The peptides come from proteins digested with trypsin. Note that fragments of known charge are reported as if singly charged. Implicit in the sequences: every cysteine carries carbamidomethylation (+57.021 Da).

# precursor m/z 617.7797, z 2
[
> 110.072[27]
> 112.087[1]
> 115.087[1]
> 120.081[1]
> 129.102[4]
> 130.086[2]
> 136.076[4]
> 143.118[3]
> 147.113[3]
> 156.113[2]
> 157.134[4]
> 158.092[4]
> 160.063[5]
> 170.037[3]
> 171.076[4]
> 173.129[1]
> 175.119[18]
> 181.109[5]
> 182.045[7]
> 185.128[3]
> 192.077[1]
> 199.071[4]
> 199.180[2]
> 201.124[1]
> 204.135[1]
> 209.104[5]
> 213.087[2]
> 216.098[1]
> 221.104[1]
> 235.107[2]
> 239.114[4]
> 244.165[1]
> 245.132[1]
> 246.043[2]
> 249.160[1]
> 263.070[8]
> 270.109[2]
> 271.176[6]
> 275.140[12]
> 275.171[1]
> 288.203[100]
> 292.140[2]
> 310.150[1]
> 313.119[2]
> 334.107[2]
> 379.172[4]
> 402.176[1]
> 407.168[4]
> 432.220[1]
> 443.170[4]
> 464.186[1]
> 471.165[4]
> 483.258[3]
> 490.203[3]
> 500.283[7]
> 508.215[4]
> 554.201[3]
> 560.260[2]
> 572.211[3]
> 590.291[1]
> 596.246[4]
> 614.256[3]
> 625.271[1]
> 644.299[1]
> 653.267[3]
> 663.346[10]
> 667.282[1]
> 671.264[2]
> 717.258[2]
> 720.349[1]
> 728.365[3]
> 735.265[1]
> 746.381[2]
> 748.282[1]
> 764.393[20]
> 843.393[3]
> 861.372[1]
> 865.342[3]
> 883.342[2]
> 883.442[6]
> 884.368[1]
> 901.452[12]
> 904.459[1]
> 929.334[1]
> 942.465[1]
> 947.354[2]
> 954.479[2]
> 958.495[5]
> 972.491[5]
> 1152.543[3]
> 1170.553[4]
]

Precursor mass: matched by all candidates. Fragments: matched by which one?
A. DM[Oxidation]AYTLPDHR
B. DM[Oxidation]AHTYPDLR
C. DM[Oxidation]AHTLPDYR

Answer: B

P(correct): 0.99
Explained peaks: immonium H at 110.072; immonium R-NH3 at 112.087; immonium Y at 136.076; y1-NH3 at 158.092; y1 at 175.119; int AH-CO at 181.109; b2-CH4SO at 199.071; int AH at 209.104; int PD at 213.087; int HT-H2O at 221.104; int HT at 239.114; b2 at 263.070; b3-CH4SO at 270.109; y2-NH3 at 271.176; y2 at 288.203; int AHT-H2O at 292.140; int AHT at 310.150; b3 at 334.107; int HTY at 402.176; b4-CH4SO at 407.168; a4 at 443.170; b4 at 471.165; y4-NH3 at 483.258; y4 at 500.283; b5-CH4SO at 508.215; b5-H2O at 554.201; y9++ at 560.260; b5 at 572.211; y5 at 663.346; y6-H2O at 746.381; y6 at 764.393; y7-H2O at 883.442; y7 at 901.452; b8 at 947.354; y8-H2O at 954.479; y8 at 972.491